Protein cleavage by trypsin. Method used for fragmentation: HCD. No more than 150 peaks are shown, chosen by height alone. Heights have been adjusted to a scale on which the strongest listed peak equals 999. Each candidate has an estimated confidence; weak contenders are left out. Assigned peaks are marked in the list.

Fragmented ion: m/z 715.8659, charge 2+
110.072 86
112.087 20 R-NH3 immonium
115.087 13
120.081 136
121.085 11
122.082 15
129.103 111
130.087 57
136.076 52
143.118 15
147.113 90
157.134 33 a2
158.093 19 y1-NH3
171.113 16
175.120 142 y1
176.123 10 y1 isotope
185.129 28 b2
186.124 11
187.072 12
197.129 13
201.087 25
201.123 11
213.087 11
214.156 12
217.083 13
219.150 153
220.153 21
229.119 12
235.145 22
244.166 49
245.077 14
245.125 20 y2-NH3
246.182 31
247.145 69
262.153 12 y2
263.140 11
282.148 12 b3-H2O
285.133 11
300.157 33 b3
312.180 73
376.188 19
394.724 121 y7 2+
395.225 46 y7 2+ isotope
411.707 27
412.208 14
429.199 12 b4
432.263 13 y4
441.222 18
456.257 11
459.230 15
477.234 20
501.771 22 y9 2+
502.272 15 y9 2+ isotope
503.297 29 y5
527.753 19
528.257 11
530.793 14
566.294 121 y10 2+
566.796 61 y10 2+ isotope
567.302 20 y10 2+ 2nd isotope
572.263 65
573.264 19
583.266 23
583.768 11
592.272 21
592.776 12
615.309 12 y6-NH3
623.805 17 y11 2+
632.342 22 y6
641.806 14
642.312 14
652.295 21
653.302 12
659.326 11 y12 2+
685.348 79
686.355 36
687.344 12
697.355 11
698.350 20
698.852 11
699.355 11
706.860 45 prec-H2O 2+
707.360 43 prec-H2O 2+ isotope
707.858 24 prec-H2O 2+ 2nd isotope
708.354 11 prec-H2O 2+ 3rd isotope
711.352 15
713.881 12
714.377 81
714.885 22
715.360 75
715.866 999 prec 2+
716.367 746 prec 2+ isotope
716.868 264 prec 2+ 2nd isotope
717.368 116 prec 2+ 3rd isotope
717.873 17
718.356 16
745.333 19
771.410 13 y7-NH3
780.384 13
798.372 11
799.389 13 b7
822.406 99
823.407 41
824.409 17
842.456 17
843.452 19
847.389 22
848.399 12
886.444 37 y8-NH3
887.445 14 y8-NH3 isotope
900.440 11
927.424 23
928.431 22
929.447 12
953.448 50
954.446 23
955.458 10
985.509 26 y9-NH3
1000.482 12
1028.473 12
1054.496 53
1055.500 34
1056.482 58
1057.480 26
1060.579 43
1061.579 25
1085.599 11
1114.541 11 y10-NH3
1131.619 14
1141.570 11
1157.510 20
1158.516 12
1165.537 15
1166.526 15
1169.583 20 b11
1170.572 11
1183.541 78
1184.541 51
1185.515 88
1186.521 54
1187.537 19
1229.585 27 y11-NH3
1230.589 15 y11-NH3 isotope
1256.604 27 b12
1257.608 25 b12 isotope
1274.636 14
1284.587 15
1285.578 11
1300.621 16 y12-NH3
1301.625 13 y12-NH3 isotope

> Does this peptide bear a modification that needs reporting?
No, there is none to report.

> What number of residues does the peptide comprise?
It contains 13 residues.

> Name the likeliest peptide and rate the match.
LADEVDREAGLSR
Assignment confidence: 99%

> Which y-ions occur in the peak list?
y1, y2, y4, y5, y6, y7, y9, y10, y11 and y12.